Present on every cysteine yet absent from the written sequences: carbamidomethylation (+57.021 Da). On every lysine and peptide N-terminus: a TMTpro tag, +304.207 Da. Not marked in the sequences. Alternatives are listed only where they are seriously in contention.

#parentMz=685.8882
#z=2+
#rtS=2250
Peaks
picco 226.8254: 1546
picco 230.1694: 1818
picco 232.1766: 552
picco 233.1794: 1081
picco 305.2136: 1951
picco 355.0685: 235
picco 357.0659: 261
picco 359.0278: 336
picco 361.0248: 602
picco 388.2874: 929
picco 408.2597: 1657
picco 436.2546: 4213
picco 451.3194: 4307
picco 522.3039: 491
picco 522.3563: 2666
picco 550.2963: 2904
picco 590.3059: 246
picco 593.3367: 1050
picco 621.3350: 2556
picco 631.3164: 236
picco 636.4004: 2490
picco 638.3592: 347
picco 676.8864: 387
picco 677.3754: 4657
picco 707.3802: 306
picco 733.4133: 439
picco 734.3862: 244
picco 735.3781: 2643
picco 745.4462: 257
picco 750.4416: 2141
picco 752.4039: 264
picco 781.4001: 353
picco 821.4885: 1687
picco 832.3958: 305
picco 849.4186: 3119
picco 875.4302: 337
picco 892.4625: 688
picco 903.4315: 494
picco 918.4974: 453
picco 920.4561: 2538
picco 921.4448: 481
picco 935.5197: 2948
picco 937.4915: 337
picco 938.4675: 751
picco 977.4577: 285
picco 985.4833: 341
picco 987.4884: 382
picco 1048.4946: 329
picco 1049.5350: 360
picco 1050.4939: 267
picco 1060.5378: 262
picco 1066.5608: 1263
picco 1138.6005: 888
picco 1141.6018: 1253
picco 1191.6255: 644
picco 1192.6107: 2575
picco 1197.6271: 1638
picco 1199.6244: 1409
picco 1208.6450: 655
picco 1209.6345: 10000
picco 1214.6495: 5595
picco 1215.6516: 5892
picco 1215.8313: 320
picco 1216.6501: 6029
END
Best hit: MNANNAK
Confidence: 99%
PTMs: only the fixed ones | Chemical formula: C45[13C]14H101N13[15N]4O17S | Theoretical neutral mass: 1369.7633 Da | Matched intensity: 46% | Backbone bonds with an ion: 6 of 6 | From protein: MCP methyl chemotaxis protein (mcp, Q6MKA4) | Position in protein: 400-406 | Taxon: Bdellovibrio bacteriovorus | Order taken from the database: none
Fragment annotation: 305.2136 = tag ion, 408.2597 = a1, 436.2546 = b1, 451.3194 = y1, 522.3039 = a2, 522.3563 = y2, 550.2963 = b2, 593.3367 = a3, 621.3350 = b3, 636.4004 = y3, 676.8864 = precursor-H2O 2+, 677.3754 = precursor-NH3 2+, 707.3802 = a4, 733.4133 = y4-NH3, 735.3781 = b4, 750.4416 = y4, 832.3958 = b5-NH3, 849.4186 = b5, 892.4625 = a6, 903.4315 = b6-NH3, 918.4974 = y6-NH3, 920.4561 = b6, 935.5197 = y6

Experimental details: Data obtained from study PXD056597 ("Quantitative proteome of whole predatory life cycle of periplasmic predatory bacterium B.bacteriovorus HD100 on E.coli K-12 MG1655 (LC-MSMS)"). Sample species: Bdellovibrio bacteriovorus HD100. Protein cleavage by trypsin. Mass spectrometer used: Orbitrap Fusion Lumos.